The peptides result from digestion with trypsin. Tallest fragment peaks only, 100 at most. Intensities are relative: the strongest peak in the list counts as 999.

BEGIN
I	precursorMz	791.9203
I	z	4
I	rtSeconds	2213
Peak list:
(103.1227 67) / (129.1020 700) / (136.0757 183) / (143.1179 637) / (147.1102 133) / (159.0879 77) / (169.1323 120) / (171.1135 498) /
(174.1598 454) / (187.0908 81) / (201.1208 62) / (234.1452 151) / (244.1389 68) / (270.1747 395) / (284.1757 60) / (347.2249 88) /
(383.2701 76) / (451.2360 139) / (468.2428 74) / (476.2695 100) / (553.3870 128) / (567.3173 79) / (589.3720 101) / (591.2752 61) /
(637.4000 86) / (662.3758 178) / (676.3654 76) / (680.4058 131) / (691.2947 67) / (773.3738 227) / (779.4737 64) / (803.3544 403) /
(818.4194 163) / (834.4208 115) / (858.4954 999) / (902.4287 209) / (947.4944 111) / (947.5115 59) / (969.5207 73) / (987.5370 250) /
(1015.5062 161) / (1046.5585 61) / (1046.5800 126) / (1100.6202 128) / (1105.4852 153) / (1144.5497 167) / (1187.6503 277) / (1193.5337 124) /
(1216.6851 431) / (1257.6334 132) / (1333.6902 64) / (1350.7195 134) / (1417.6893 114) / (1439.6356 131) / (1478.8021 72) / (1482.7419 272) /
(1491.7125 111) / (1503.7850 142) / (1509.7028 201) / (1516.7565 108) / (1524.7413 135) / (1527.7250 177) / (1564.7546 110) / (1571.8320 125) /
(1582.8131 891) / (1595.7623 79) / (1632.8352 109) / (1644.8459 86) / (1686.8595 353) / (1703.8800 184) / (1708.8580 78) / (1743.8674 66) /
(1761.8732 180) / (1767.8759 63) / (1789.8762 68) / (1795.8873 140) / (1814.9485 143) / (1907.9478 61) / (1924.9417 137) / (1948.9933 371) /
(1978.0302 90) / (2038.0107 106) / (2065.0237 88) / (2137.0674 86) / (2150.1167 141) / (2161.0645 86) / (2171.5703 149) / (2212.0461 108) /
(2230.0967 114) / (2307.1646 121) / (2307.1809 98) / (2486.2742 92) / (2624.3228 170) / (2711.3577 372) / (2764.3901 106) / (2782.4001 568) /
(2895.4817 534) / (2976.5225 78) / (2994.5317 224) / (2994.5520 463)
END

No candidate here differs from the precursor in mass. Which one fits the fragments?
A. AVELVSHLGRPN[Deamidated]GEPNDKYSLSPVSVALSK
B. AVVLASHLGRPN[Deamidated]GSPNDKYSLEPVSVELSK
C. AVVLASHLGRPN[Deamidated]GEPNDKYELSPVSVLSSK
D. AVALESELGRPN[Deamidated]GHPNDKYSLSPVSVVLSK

Answer: B
Tally of matched b and y ions: 5 for A, 27 for B, 12 for C and 6 for D.

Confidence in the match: 85%
Not ruled out: AVVLASHLGRPNGSPN[Deamidated]DKYSLEPVSVELSK, probability 5%
Peak annotations for the first candidate:
y1: 147.11
y2: 234.15
y3: 347.22
y4: 476.27
y6: 662.38
y8: 858.50
y9: 987.54
y10: 1100.62
y11: 1187.65
y12: 1350.72
y13: 1478.80
y18: 1948.99
y20: 2161.06
y24: 2624.32
y25: 2711.36
y26: 2782.40
y27: 2895.48
y28: 2994.55
b2: 171.11
b4: 383.27
b12: 1216.69
b16: 1571.83
b17: 1686.86
b18: 1814.95
b19: 1978.03
b20: 2065.02
b22: 2307.18
y1-H2O: 129.10
y9-H2O: 969.52
y12-NH3: 1333.69
y26-H2O: 2764.39
y28-H2O: 2976.52
b24-NH3: 2486.27
a2: 143.12
imm(Y): 136.08